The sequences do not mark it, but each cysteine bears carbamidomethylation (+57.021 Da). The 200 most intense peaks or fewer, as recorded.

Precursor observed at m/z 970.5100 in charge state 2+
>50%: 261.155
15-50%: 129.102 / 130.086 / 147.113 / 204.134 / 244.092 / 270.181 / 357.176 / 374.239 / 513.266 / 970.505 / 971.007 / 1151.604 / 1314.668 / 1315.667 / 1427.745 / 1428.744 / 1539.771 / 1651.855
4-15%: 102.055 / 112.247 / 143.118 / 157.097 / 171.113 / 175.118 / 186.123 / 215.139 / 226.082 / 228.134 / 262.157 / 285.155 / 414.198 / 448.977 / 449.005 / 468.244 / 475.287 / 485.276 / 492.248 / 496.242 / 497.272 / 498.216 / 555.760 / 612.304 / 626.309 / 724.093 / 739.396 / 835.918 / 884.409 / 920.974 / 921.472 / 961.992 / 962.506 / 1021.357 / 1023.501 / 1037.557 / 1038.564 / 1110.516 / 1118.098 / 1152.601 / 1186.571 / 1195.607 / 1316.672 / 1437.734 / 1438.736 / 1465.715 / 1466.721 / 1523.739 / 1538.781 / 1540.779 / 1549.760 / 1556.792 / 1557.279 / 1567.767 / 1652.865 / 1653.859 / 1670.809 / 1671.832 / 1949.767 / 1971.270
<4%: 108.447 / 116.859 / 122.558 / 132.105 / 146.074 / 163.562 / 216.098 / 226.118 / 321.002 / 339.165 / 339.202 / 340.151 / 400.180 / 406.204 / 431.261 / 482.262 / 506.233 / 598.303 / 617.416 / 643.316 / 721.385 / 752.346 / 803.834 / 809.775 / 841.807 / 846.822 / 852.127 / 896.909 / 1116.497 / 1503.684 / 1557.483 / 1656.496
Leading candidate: VGLNELYNGQILETIGGK with a sodium ion in place of a proton (+21.982 Da) (unlocalised) (confidence 0.90)
From protein: Periostin (POSTN, Q15063)
Position in protein: 438-455
Precursor neutral mass: 1939.005 Da
Annotation: 102.055: immonium E, 129.102: a2, 130.086: y1-17, 143.118: internal GL-28, 147.113: y1, 157.097: b2, 171.113: internal GL, 186.123: y2-18, 204.134: y2, 215.139: internal TI, 216.098: internal NE-28, 226.082: internal NE-18, 228.134: internal LN, 244.092: internal NE, 261.155: y3, 262.157: y3 M+1, 270.181: b3, 285.155: internal GLN, 339.165: internal LNE-18, 357.176: internal LNE, 374.239: y4, 414.198: internal GLNE, 475.287: y5, 482.262: y9-17(2+), 496.242: b5-17, 513.266: b5, 626.309: y6, 721.385: y7-18, 739.396: y7, 835.918: y15(2+), 920.974: y17(2+), 921.472: y17(2+) M+1, 961.992: precursor-17(2+), 970.505: precursor(2+), 971.007: precursor(2+) M+1, 1037.557: y10, 1038.564: y10 M+1, 1151.604: y11, 1152.601: y11 M+1, 1314.668: y12, 1315.667: y12 M+1, 1316.672: y12 M+2, 1427.745: y13, 1428.744: y13 M+1, 1437.734: a13, 1438.736: a13 M+1, 1465.715: b13, 1466.721: b13 M+1, 1538.781: y14-18, 1539.771: y14-17, 1540.779: y14-17 M+1, 1549.760: b14-17, 1556.792: y14

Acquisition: Source organism: Homo sapiens. Sample conditions: material: Dupuytren's nodule explant tissue; clinical group: Dupuytren's disease. The proteins were cleaved with trypsin. These spectra were measured on Q Exactive.